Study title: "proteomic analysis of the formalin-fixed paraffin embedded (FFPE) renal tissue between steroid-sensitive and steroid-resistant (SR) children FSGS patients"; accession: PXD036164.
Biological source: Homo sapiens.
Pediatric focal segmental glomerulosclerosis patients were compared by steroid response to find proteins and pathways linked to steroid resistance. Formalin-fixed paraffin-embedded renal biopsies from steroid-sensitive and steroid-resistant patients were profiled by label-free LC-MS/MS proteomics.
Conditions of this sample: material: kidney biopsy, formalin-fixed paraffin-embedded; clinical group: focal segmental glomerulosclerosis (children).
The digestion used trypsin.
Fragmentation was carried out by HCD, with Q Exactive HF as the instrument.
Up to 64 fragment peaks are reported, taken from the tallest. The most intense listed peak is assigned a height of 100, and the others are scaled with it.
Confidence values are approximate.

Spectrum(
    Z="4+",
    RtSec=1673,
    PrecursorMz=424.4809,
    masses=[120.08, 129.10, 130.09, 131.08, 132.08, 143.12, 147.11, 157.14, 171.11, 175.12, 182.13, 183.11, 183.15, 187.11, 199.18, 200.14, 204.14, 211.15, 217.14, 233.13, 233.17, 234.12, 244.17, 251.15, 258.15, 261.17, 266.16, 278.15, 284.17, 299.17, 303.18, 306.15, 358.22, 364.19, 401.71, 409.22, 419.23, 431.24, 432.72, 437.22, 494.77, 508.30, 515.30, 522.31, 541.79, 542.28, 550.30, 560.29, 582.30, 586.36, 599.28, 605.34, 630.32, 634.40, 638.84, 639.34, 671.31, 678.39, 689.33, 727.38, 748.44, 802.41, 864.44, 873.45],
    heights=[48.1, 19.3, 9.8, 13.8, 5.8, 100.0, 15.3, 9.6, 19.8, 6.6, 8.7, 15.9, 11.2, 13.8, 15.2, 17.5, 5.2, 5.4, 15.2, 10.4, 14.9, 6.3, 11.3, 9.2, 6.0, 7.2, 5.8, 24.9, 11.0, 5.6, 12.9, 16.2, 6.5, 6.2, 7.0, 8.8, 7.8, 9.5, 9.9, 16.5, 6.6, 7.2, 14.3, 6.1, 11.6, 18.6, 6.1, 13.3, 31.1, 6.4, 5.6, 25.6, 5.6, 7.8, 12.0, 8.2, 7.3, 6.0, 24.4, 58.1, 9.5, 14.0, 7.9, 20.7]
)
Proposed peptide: (+57.02)-TFIIGELHPDDRPK (moderate, 70%)
Precursor neutral mass: 1693.894 Da
Assigned peaks:
120.08 → imm. F
129.10 → y1-H2O
130.09 → y1-NH3
131.08 → a1
147.11 → y1
244.17 → y2
258.15 → y4²⁺
278.15 → a2
306.15 → b2
364.19 → y6²⁺
419.23 → b3
432.72 → y7²⁺
437.22 → internal GELH
515.30 → y4
582.30 → y10²⁺
630.32 → y5
638.84 → y11²⁺
727.38 → y6
864.44 → y7